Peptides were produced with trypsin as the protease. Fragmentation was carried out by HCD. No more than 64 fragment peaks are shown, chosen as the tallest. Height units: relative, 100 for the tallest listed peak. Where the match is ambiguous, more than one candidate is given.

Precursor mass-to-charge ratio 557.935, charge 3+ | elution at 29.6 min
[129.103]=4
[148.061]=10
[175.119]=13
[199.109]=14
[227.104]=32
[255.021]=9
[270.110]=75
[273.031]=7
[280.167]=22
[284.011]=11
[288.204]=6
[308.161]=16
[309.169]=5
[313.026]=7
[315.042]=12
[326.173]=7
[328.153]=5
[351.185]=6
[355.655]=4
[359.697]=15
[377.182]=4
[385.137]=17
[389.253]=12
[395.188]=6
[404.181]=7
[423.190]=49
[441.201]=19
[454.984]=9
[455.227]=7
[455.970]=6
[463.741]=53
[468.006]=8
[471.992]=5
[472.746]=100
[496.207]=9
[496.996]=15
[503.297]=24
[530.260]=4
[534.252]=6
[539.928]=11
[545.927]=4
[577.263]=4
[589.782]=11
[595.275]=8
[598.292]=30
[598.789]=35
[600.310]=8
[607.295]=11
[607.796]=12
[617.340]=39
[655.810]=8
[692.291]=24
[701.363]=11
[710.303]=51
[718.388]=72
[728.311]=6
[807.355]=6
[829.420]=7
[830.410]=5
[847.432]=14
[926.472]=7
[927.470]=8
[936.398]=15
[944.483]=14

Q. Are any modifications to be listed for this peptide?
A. No, none.

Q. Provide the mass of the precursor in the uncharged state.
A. It is 1670.783 Da, since (m/z − 1.00728) × 3 gives that value.

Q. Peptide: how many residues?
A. Number of residues: 15.

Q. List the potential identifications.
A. ETLDPGDPETNNTIR
Certainty: secure

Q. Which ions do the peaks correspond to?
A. 472.746 -> y8²⁺ | 270.110 -> int DPG | 718.388 -> y6 | 463.741 -> y8-H2O²⁺ | 710.303 -> b7-H2O | 617.340 -> y5 | 598.789 -> y11-NH3²⁺ | 227.104 -> int PE | 598.292 -> y11-H2O²⁺ | 503.297 -> y4 | 441.201 -> b4-H2O | 385.137 -> int DPGD | 359.697 -> y6²⁺ | 936.398 -> b9-H2O | 199.109 -> int PE-CO | 944.483 -> y8 | 847.432 -> y7 | 175.119 -> y1 | 607.796 -> y11²⁺ 13C | 389.253 -> y3 | 607.295 -> y11²⁺ | 701.363 -> y6-NH3 | 496.207 -> int PGDPE | 600.310 -> y5-NH3 | 595.275 -> b6-H2O | 927.470 -> y8-H2O 13C | 655.810 -> y12-H2O²⁺ | 926.472 -> y8-H2O | 829.420 -> y7-H2O | 326.173 -> b3-H2O | 728.311 -> b7 | 288.204 -> y2 | 351.185 -> y6-NH3²⁺ | 807.355 -> b8-H2O | 830.410 -> y7-NH3 | 328.153 -> int PET | 530.260 -> y9²⁺